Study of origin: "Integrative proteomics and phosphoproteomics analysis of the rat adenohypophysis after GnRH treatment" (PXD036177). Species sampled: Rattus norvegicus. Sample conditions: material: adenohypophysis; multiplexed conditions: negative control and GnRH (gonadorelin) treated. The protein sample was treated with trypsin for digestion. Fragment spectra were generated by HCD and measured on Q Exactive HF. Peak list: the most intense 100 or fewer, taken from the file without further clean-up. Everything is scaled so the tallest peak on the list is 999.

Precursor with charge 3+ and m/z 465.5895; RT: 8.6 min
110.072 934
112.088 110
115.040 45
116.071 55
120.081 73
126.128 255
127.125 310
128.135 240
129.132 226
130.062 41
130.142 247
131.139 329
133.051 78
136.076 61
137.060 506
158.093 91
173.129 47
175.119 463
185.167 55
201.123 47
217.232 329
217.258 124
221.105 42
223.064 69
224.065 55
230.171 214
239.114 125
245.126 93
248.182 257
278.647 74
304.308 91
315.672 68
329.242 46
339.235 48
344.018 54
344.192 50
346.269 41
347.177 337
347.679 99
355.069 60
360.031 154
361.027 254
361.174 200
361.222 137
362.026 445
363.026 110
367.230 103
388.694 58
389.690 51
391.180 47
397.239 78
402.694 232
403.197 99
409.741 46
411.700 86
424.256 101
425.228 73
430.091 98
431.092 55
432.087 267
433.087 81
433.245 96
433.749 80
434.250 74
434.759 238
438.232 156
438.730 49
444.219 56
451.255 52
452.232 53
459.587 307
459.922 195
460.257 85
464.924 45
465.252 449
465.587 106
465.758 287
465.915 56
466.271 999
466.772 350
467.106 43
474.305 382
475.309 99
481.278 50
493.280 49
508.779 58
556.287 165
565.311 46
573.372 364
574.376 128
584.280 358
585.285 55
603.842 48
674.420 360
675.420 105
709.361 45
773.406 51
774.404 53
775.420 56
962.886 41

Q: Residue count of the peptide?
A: Length: 10 residues.

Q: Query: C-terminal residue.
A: It is arginine (R).

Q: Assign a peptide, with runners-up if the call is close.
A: (+229.16)-HGC(+57.02)HTVIVSR (0.99)

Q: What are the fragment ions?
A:
y1	175.12
y3	361.22
y4	474.31
y5	573.37
y6	674.42
b1	367.23
b2	424.26
b3	584.28
b4^2	361.17
b5^2	411.70
y1-17	158.09
y2-17	245.13
y3-17	344.19
y7-18^2	397.24
b5-18^2	402.69
b6-18^2	452.23
a1	339.24
a3	556.29
p-18^3	459.59
p^3	465.59
TV-28 internal	173.13
TV internal	201.12
HT-18 internal	221.11
HT internal	239.11
imm(H)	110.07
imm(R-17)	112.09
cleaved tag	230.17
reporter	126.13
reporter	127.13
reporter	128.14
reporter	129.13
reporter	130.14
reporter	131.14
b5-18^2 iso1	403.20
p-18^3 iso1	459.92
p-18^3 iso2	460.26
y4 iso1	475.31
y5 iso1	574.38
b3 iso1	585.29
y6 iso1	675.42

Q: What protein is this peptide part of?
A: Peroxisomal 2,4-dienoyl-CoA reductase [(3E)-enoyl-CoA-producing] (Decr2, Q9Z2M4), residues 51 to 60 (other genes whose proteins hold it: 1).

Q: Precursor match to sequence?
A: Using the theoretical m/z of 465.5890, one obtains an error of +1.1 ppm.

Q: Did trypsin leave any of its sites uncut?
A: Zero missed sites.

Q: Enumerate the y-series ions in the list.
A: y1, y3, y4, y5 and y6.